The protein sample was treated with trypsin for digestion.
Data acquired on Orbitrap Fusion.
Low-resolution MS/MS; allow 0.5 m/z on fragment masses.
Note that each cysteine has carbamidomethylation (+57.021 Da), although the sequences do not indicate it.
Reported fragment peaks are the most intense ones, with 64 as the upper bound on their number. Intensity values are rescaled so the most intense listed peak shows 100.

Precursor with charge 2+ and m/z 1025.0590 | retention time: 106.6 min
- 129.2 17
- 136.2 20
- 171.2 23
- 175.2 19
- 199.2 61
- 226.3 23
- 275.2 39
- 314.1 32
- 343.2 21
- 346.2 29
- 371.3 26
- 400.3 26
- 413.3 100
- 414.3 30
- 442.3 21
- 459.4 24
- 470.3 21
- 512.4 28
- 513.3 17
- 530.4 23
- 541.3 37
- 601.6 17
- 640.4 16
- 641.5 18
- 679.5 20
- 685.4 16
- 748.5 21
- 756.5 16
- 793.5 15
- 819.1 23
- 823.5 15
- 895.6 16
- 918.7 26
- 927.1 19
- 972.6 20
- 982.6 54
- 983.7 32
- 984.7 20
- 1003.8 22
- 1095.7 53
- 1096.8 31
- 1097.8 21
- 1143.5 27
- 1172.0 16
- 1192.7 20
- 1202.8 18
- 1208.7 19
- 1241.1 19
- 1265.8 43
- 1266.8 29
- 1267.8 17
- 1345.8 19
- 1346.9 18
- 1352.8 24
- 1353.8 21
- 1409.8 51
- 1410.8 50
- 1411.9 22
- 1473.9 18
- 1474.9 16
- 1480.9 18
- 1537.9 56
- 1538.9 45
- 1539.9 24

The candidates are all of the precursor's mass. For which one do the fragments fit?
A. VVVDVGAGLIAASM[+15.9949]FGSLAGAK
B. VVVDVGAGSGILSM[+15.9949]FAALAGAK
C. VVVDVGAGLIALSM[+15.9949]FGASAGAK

The answer is B. The b and y ion matches total 13 for A, 20 for B and 11 for C.

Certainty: 99%
Peak assignments: 129.2 = y1-H2O; 171.2 = a2; 199.2 = b2; 275.2 = y3; 346.2 = y4; 413.3 = b4; 414.3 = b4 iso1; 442.3 = y5-NH3; 459.4 = y5; 512.4 = b5 or y6-H2O; 530.4 = y6; 541.3 = a6; 601.6 = y7; 640.4 = b7; 679.5 = b8-H2O; 748.5 = y8; 756.5 = a9; 819.1 = y18++; 823.5 = b10-H2O; 895.6 = y9; 982.6 = y10; 983.7 = y10 iso1; 1095.7 = y11; 1096.8 = y11 iso1; 1208.7 = y12; 1265.8 = y13; 1266.8 = y13 iso1; 1352.8 = y14; 1353.8 = y14 iso1; 1409.8 = y15; 1410.8 = y15 iso1; 1480.9 = y16; 1537.9 = y17; 1538.9 = y17 iso1